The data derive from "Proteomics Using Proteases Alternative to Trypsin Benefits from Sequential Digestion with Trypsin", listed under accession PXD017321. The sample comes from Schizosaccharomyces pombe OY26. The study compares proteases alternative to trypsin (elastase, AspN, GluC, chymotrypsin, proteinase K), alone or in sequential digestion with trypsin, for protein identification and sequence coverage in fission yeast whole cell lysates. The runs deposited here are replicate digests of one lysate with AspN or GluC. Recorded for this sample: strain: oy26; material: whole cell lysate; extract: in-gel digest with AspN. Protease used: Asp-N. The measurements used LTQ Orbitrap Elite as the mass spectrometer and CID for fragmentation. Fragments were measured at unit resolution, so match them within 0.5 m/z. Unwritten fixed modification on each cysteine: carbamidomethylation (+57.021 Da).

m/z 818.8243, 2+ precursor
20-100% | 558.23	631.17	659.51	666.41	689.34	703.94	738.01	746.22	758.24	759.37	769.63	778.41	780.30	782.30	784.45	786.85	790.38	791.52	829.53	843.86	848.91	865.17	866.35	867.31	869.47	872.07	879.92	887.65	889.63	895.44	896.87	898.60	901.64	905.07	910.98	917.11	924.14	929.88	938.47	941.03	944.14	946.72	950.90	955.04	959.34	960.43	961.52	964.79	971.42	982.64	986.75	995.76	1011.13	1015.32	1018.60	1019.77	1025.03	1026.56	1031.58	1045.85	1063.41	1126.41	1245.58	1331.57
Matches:
1) DYICNYMGNEAWT (0.90)
PTMs: only the fixed ones; Precursor mass error: +0.4 ppm; Bonds covered: 5 of 12; Source protein: Carboxypeptidase Y (cpy1, O13849); Precursor neutral mass: 1635.634 Da; Order not shown by the fragments: D1-I3, C4-N5, G8-A11, W12-T13
Peak labels: {"666.41": "b5", "829.53": "b6", "960.43": "b7", "961.52": "b7 isotope", "971.42": "y8", "1245.58": "y10", "1331.57": "b11"}